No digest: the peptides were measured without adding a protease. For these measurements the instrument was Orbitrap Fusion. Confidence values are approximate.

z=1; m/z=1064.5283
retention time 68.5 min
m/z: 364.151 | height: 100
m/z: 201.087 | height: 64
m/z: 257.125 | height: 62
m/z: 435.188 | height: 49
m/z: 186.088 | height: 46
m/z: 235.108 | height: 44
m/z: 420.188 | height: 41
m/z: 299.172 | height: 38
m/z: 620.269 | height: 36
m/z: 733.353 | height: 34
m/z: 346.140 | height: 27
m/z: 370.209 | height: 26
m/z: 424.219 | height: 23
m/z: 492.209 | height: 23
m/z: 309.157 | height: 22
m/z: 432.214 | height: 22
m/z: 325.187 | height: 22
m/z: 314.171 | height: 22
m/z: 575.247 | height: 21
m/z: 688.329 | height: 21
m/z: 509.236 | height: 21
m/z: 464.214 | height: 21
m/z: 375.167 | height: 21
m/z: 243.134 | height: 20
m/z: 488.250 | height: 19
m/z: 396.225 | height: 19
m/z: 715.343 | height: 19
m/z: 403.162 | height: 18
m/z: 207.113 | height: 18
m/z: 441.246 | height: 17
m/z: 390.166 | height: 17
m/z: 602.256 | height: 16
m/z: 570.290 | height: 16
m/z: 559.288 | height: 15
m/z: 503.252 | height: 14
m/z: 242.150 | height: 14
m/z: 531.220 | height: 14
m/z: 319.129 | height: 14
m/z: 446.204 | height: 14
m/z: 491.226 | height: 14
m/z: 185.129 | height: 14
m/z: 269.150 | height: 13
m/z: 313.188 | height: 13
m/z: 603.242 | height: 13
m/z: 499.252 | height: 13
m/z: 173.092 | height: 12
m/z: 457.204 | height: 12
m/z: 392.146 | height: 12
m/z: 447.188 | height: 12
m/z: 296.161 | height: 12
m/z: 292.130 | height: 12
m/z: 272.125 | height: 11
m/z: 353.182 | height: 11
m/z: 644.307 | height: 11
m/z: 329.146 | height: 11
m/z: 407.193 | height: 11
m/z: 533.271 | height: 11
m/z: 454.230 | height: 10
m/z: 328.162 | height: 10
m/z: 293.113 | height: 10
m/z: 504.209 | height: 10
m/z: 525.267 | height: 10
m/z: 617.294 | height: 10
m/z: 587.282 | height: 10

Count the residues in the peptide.
The peptide is 10 residues long.

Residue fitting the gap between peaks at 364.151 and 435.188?
Peak-to-peak difference 71.037; matches alanine (A), residue mass 71.037.

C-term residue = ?
Leucine or isoleucine, symbol L/I.

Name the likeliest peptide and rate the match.
AEYAGQLAEL (high, 99%)

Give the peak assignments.
a_2 (173.092), b_2 (201.087), y_2-H2O (243.134), int(AGQ) (257.125), int(YAG) (292.130), int(GQL) (299.172), int(QLA) (313.188), y_3-H2O (314.171), b_3 (364.151), int(AGQL) (370.209), a_4 (407.193), int(YAGQ) (420.188), b_4 (435.188), a_5 (464.214), b_5 (492.209), b_6-H2O (602.256), b_6-NH3 (603.242), b_6 (620.269), b_7-H2O (715.343), b_7 (733.353)

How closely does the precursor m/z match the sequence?
By calculation the m/z is 1064.5259, which means an error of +2.3 ppm.

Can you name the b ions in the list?
b2, b3, b4, b5, b6 and b7.

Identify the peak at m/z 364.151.
m/z 364.151 is due to b_3, that is, the first 3 residues (AEY), charge 1+.